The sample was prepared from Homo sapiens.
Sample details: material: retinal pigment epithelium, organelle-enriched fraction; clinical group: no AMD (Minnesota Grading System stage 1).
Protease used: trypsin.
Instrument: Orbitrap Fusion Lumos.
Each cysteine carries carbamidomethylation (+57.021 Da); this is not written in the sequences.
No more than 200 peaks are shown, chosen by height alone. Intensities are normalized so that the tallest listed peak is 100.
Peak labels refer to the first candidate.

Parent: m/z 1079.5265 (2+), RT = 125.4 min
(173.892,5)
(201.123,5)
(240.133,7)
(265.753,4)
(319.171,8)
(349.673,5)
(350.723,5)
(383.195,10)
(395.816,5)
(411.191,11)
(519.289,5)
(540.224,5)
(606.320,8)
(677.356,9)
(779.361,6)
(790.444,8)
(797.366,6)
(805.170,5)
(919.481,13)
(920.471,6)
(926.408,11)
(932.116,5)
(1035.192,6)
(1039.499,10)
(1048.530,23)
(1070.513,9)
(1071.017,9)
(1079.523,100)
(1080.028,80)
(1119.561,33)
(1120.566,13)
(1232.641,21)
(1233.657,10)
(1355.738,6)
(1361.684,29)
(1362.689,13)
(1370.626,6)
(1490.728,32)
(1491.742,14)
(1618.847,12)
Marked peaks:
parent++: 1079.523
parent++ isotope: 1080.028
y11: 1119.561
y14: 1490.728
y13: 1361.684
y10: 1048.530
y12: 1232.641
y14 isotope: 1491.742
y11 isotope: 1120.566
y9: 919.481
y13 isotope: 1362.689
y15: 1618.847
b8: 926.408
b4: 411.191
a4: 383.195
b9: 1039.499
parent-H2O++: 1070.513
parent-H2O++ isotope: 1071.017
y7: 677.356
y8: 790.444
y6: 606.320
y3: 319.171
b7: 797.366
b7-H2O: 779.361
y5: 519.289
b5: 540.224
internal-SL: 201.123
Proposed peptide: [Gln->pyro-Glu]-QADLEKEELAEELASSLSGR
Reliability: very high, 99%
Next best: none
Modifications: cyclisation to pyroglutamate on the N-terminus | Molecular formula: C90H148N24O37 | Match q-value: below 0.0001 | Source protein: Myosin-11 (MYH11, P35749) | Location: 1705-1724 | Observed mass: 2157.038 Da